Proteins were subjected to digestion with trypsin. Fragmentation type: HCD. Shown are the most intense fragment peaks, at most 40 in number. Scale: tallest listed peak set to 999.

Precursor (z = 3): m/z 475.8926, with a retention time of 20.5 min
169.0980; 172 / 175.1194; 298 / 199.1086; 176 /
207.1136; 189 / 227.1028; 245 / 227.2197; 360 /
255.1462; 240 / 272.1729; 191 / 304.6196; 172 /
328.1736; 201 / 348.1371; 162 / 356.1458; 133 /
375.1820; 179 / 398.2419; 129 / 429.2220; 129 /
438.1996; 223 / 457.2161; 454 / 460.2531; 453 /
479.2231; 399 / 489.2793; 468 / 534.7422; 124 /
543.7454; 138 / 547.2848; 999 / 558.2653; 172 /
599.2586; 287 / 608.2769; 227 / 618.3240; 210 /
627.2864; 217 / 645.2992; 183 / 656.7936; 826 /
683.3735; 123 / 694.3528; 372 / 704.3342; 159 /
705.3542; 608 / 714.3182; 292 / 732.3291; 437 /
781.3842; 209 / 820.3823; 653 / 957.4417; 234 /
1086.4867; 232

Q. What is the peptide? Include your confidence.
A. IPEEHDSESQVR
Posterior probability: 0.99

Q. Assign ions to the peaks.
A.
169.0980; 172 [?] / 175.1194; 298 [y1] / 199.1086; 176 [internal PE-CO] /
207.1136; 189 [?] / 227.1028; 245 [internal PE] / 227.2197; 360 [?] /
255.1462; 240 [?] / 272.1729; 191 [?] / 304.6196; 172 [?] /
328.1736; 201 [?] / 348.1371; 162 [?] / 356.1458; 133 [internal PEE] /
375.1820; 179 [?] / 398.2419; 129 [?] / 429.2220; 129 [?] /
438.1996; 223 [y11^3] / 457.2161; 454 [?] / 460.2531; 453 [?] /
479.2231; 399 [y8^2] / 489.2793; 468 [y4] / 534.7422; 124 [y9-H2O^2] /
543.7454; 138 [y9^2] / 547.2848; 999 [?] / 558.2653; 172 [?] /
599.2586; 287 [y10-H2O^2] / 608.2769; 227 [?] / 618.3240; 210 [y5] /
627.2864; 217 [?] / 645.2992; 183 [?] / 656.7936; 826 [y11^2] /
683.3735; 123 [?] / 694.3528; 372 [?] / 704.3342; 159 [?] /
705.3542; 608 [y6] / 714.3182; 292 [?] / 732.3291; 437 [?] /
781.3842; 209 [?] / 820.3823; 653 [y7] / 957.4417; 234 [y8] /
1086.4867; 232 [y9]
Likely co-fragmented peptide: RGNETSSFSSTPR, charge 3, m/z 475.90; its peaks: y2 272.1729, b3 328.1736, b4 457.2161, y4 460.2531, y5 547.2848, b5 558.2653, b6 645.2992, y6 694.3528, b7 732.3291, y7 781.3842